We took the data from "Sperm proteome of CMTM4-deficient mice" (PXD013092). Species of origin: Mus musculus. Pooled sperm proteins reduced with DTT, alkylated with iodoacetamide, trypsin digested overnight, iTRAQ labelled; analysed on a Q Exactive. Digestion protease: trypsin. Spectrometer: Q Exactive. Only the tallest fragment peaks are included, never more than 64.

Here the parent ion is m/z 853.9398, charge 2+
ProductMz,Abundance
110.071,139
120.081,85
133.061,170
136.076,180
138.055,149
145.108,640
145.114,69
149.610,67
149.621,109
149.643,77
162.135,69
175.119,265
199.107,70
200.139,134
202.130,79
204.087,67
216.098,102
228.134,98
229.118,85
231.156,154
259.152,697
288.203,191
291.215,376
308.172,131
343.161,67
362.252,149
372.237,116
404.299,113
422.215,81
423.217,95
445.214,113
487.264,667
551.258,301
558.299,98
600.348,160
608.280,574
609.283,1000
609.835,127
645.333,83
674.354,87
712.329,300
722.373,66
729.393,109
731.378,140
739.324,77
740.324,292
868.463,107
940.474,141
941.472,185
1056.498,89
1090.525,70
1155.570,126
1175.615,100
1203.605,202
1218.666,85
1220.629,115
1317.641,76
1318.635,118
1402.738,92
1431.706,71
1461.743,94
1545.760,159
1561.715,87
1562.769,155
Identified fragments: 133.06 (y1+), 1220.63 (y10+), 259.15 (b1+), 372.24 (b2+), 487.26 (b3+), 600.35 (b4+), 729.39 (b5+), 674.35 (b10++), 1461.74 (b11+), 731.38 (b11++), 228.13 (y2-H2O+), 229.12 (y2-NH3+), 343.16 (y3-NH3+), 1090.53 (y9-NH3+), 1203.61 (y10-NH3+), 1317.64 (y11-H2O+), 1318.64 (y11-NH3+), 1431.71 (y12-NH3+), 868.46 (b6-NH3+), 722.37 (b11-H2O++), 231.16 (a1+), 136.08 (Imm-Y), 145.11 (intact tag)
Peptide call: (+144.10)-NLDIERPTYTNLN
How sure: very strong
Other candidates: none found
Modifications: an iTRAQ 4-plex tag on the N-terminus
Molecular formula: C71[13C]3H119N20[15N]O25
Calculated mass: 1705.8757 Da
Error: -6.2 ppm
Matched intensity: 39%
Measured neutral mass: 1705.865 Da
Specificity: one end was not made by the enzyme